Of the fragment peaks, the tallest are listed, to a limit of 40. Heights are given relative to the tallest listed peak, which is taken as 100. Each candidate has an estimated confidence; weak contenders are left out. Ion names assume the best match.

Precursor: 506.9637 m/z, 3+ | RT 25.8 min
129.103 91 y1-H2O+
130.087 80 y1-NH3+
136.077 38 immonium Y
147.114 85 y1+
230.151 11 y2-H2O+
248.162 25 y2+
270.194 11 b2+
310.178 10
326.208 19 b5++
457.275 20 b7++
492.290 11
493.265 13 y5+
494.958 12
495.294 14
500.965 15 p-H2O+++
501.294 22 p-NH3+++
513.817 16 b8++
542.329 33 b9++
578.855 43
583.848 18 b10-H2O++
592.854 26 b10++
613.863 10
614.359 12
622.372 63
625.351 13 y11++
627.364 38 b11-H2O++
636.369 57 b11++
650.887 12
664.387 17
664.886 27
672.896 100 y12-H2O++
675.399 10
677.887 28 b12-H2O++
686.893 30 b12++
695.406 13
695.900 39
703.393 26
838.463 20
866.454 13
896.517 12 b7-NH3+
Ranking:
  RIPQRYVIGTSTK - 99%
Elemental formula: C67H115N21O19
Mass error: +1.0 ppm
Backbone bonds with an ion: 8 of 12
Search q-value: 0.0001
Source protein: Large ribosomal subunit protein eL6 (LOC113503104, A0A7E5WJ27)
Position in protein: 165-177
Organism: Trichoplusia ni
Neutral mass: 1517.869 Da

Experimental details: Sample origin: Trichoplusia ni. Conditions of this sample: strain: High Five cells; material: purified recombinant human UBR4/KCMF1/CALM1 complex with copurified insect proteins; extract: HisTrap affinity and size-exclusion purification. The peptides come from proteins digested with trypsin. Spectra were acquired by HCD fragmentation; the instrument was Orbitrap Exploris 480.